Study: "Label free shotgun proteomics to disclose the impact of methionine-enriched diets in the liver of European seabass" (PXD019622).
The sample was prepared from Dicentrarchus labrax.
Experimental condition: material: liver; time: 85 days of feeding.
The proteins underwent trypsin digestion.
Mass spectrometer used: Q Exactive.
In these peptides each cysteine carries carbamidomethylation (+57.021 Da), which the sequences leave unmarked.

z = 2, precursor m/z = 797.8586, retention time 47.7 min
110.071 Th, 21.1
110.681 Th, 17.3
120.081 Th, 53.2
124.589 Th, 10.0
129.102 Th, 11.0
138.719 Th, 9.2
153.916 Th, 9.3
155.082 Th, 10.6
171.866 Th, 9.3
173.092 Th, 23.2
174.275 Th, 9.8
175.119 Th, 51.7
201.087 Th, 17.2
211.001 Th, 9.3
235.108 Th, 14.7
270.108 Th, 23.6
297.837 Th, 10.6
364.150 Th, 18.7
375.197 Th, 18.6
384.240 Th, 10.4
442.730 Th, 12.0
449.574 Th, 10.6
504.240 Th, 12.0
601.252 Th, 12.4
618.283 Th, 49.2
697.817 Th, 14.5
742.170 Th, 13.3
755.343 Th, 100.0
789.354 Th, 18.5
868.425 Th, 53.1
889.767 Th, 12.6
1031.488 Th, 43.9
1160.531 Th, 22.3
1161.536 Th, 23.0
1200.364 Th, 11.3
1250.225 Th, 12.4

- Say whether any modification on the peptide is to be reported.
  Nope.

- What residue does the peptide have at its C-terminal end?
  It is arginine (R).

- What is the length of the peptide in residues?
  Residue count: 13.

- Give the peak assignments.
  175.119 [y1], 375.197 [y3], 504.240 [y4], 618.283 [y5], 755.343 [y6], 868.425 [y7], 1031.488 [y8], 1160.531 [y9], 697.817 [y11^2+], 201.087 [b2], 601.252 [y5-NH3], 270.108 [b3-H2O], 173.092 [a2], 235.108 [internal SF], 364.150 [internal SFE], 110.071 [imm. H], 120.081 [imm. F], 1161.536 [y9 isotope]

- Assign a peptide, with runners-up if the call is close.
  #1 EASFEYLHNEAER, probability 0.99

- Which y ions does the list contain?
  y1, y3, y4, y5, y6, y7, y8, y9 and y11.

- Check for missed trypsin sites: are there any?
  No missed sites.

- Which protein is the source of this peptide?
  acetyl-CoA carboxylase (acaca, A0A8C4HG19), residues 1511 to 1523.